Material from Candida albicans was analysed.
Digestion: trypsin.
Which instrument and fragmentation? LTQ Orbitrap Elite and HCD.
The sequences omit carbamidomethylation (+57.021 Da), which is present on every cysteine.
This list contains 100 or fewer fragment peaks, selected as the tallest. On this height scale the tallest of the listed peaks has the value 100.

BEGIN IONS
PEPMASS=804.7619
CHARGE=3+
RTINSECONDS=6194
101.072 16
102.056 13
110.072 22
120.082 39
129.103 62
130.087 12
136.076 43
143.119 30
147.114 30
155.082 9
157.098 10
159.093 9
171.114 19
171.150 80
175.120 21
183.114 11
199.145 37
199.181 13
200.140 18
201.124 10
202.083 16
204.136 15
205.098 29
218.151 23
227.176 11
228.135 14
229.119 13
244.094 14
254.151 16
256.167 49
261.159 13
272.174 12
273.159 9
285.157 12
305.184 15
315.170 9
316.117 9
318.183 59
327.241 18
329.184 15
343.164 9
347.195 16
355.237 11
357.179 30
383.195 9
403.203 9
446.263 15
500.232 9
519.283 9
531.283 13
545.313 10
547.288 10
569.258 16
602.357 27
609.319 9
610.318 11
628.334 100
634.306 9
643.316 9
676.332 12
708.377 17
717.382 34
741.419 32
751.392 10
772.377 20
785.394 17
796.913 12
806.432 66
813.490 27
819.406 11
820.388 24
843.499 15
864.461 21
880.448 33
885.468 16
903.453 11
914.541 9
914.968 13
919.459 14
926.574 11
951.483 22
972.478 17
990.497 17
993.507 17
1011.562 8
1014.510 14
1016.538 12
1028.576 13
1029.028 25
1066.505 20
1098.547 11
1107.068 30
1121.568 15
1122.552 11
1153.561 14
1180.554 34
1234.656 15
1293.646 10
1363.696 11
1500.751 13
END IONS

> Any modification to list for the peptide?
Nope.

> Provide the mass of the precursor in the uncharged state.
Evaluating 3 × (m/z − 1.00728) gives 2411.264 Da.

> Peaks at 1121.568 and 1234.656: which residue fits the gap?
It works out to 113.088, which fits leucine or isoleucine (L/I) (residue mass 113.084).

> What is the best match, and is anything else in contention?
ELIIDAEKHELQEGVYELQR
ID confidence: probable

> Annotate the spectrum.
175.12 is y(1) +R; 545.31 is y(4) +ELQ; 273.16 is y(4)++; 708.38 is y(5) +Y; 864.46 is y(7) +GV; 993.51 is y(8) +E; 1121.57 is y(9) +Q; 1234.66 is y(10) +L; 1363.70 is y(11) +E; 1500.75 is y(12) +H; 914.97 is y(15)++ +AEK; 972.48 is y(16)++ +D; 1029.03 is y(17)++ +I; 609.32 is y(10)-NH3++; 806.43 is y(13)-NH3++; 990.50 is b(17)-NH3++; 102.06 is a(1); 101.07 is imm(Q); 110.07 is imm(H); 136.08 is imm(Y)

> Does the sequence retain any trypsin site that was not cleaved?
Missed cleavage count: 1; located after K8.

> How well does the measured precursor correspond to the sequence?
Calculation gives m/z 804.7517, hence an error of +12.7 ppm.